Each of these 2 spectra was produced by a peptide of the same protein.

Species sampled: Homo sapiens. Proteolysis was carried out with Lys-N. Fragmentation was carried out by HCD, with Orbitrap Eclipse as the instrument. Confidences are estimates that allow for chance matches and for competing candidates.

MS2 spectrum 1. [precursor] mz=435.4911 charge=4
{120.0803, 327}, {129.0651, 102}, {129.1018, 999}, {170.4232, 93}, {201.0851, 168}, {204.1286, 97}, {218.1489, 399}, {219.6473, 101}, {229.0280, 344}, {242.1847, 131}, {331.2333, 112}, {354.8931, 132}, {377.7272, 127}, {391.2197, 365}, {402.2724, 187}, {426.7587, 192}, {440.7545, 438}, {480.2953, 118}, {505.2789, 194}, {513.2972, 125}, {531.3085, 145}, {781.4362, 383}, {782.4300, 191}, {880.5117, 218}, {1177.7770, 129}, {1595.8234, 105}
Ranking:
- KTHLPGFVEQAEALKA | 0.99
Fragment assignments:
- y_2, 218.15
- y_3, 331.23
- y_4, 402.27
- y_5, 531.31
- b_4, 480.30
- b_7, 781.44
- b_7(2+), 391.22
- b_8, 880.51
- b_8(2+), 440.75
- b_9(2+), 505.28
- y_5-18, 513.30
- AE internal, 201.09
- LK internal, 242.18
- F immonium, 120.08

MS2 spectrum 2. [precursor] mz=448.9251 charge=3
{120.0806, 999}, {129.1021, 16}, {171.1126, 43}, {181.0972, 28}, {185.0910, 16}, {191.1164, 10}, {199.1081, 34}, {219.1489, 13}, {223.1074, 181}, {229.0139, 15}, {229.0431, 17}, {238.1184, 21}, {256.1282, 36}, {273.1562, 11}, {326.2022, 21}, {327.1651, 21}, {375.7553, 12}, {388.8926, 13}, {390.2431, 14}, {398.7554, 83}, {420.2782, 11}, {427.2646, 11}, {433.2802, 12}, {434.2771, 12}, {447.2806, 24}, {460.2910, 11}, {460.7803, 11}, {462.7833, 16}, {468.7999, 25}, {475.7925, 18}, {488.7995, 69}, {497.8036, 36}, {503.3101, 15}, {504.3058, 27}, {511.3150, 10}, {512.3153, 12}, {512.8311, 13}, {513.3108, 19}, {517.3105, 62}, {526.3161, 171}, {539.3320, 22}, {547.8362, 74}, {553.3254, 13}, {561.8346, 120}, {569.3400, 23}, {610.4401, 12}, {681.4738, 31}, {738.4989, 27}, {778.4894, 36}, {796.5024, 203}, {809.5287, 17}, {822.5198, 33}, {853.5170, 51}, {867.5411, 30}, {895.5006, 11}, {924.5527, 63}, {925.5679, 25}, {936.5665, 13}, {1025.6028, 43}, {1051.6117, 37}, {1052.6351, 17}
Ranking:
- KVRLLADPTGAFG | 0.99
Fragment assignments:
- y_2, 223.11
- b_5, 610.44
- b_6, 681.47
- b_7, 796.50
- b_7(2+), 398.76
- b_8(2+), 447.28
- b_9(2+), 497.80
- b_10(2+), 526.32
- b_11(2+), 561.83
- b_7-18, 778.49
- b_7-17(2+), 390.24
- b_9-18(2+), 488.80
- b_10-18(2+), 517.31
- b_11-17(2+), 553.33
- PT-28 internal, 171.11
- PT-18 internal, 181.10
- PT internal, 199.11
- PTG-18 internal, 238.12
- PTG internal, 256.13
- PTGA internal, 327.17
- F immonium, 120.08

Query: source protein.
Peroxiredoxin-5, mitochondrial (PRDX5, P30044).

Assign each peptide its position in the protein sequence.
KTHLPGFVEQAEALKA (102-117), KVRLLADPTGAFG (146-158).

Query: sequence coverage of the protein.
The peptides cover 29 of the 214 residues, i.e. 14%.